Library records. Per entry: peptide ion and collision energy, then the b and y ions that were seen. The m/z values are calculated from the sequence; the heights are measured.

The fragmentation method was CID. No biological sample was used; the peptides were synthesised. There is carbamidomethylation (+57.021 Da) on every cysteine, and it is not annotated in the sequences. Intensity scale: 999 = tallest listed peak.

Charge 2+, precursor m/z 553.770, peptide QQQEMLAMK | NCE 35
257.124 98 b2
278.153 469 y2
297.161 51 y5(2+)
349.190 999 y3
385.183 89 b3
425.712 786 y7(2+)
462.274 942 y4
489.741 362 y8(2+)
514.226 383 b4
593.315 724 y5
645.266 178 b5
722.358 671 y6
758.350 73 b6
829.387 120 b7
850.416 454 y7
960.428 274 b8
978.475 88 y8

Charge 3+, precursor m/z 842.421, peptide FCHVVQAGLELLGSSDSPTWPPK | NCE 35
244.166 33 y2
308.106 3 b2
322.155 2 b5(2+)
341.218 999 y3
445.165 6 b3
450.213 19 b8(2+)
506.755 11 b9(2+)
507.748 7 y9(2+)
527.298 46 y4
544.234 22 b4
551.264 5 y10(2+)
571.277 60 b10(2+)
579.775 15 y11(2+)
627.819 194 b11(2+)
628.345 134 y5
636.317 28 y12(2+)
643.302 16 b5
684.361 525 b12(2+)
692.859 14 y13(2+)
712.871 243 b13(2+)
725.398 193 y6
757.380 34 y14(2+)
771.361 28 b6
799.903 367 b15(2+)
812.430 206 y7
813.922 83 y15(2+)
877.952 6 y17(2+)
899.419 13 b8
927.457 350 y8
941.981 6 y18(2+)
949.459 8 b18(2+)
991.515 38 y19(2+)
1012.503 31 b9
1014.489 154 y9
1041.049 8 y20(2+)
1101.521 136 y10
1109.579 7 y21(2+)
1141.546 115 b10
1141.549 115 b21(2+)
1158.543 406 y11
1190.076 3 b22(2+)
1254.630 37 b11
1271.627 32 y12
1367.714 17 b12
1384.711 8 y13
1424.735 2 b13
1513.753 3 y14
1598.800 1 b15
1800.859 6 b17

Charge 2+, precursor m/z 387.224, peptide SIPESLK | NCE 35
147.113 37 y1
201.123 355 b2
260.197 269 y2
287.166 267 y5(2+)
298.176 3 b3
347.229 3 y3
427.219 1 b4
476.271 1 y4
514.251 80 b5
573.324 999 y5
627.335 14 b6
686.408 6 y6

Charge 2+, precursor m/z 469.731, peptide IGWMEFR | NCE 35
171.113 102 b2
175.119 34 y1
291.639 3 y4(2+)
322.187 142 y2
357.192 287 b3
384.679 999 y5(2+)
413.189 72 y6(2+)
451.230 518 y3
488.233 103 b4
582.270 717 y4
617.275 45 b5
764.344 31 b6
768.350 476 y5
825.371 466 y6

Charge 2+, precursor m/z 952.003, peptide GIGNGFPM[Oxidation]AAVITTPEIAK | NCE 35
331.234 24 y3
342.177 13 b4
399.199 59 b5
460.277 3 y4
486.292 12 y9(2+)
521.811 3 y10(2+)
546.267 23 b6
557.329 157 y5
630.847 1 y12(2+)
643.320 2 b7
658.377 99 y6
679.373 145 y13(2+)
752.908 30 y14(2+)
759.425 178 y7
781.418 13 y15(2+)
790.355 7 b8
838.440 14 y16(2+)
861.392 17 b9
866.951 97 y17(2+)
872.509 263 y8
923.493 15 y18(2+)
932.429 31 b10
971.577 117 y9
1031.498 61 b11
1042.614 95 y10
1113.651 60 y11
1144.582 63 b12
1245.630 38 b13
1260.687 23 y12
1346.677 65 b14
1357.740 999 y13
1443.730 1 b15
1504.808 30 y14
1561.829 29 y15
1572.773 11 b16
1675.872 1 y16
1685.857 16 b17
1732.894 3 y17
1756.894 14 b18

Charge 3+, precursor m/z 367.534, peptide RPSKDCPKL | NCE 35
132.102 106 y1
179.128 3 y3(2+)
235.148 4 b4(2+)
254.161 186 b2
260.197 30 y2
292.661 220 b5(2+)
316.657 29 y5(2+)
341.193 32 b3
357.250 104 y3
372.677 14 b6(2+)
421.203 128 b7(2+)
424.221 50 y7(2+)
469.288 99 b4
472.747 83 y8(2+)
485.250 999 b8(2+)
517.280 84 y4
584.315 37 b5
632.307 42 y5
744.346 13 b6
760.402 4 y6